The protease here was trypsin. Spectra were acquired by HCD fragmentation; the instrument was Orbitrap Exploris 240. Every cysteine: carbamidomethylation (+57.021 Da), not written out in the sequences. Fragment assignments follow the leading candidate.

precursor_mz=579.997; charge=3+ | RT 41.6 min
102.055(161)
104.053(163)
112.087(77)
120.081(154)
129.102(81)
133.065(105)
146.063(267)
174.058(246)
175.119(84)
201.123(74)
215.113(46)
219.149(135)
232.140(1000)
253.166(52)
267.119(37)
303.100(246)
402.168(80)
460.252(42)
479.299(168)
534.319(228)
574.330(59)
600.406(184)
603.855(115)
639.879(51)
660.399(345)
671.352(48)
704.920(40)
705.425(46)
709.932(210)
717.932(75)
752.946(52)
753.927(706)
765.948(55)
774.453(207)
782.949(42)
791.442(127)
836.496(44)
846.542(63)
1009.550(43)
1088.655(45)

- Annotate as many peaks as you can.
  {"102.055": "imm(E)", "104.053": "imm(M)", "112.087": "imm(R-17)", "146.063": "a1", "174.058": "b1", "175.119": "y1", "215.113": "y2-17", "232.140": "y2", "303.100": "b2", "402.168": "b3", "460.252": "y4", "479.299": "y12^3+", "534.319": "y9^2+", "603.855": "y10-17^2+", "660.399": "y11-17^2+", "671.352": "b5", "709.932": "y12-17^2+", "753.927": "b12^2+", "774.453": "y13-17^2+", "1009.550": "b8"}

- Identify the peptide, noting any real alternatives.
  (ac)-MEVLRPQLIRIDGR
Assignment confidence: 0.99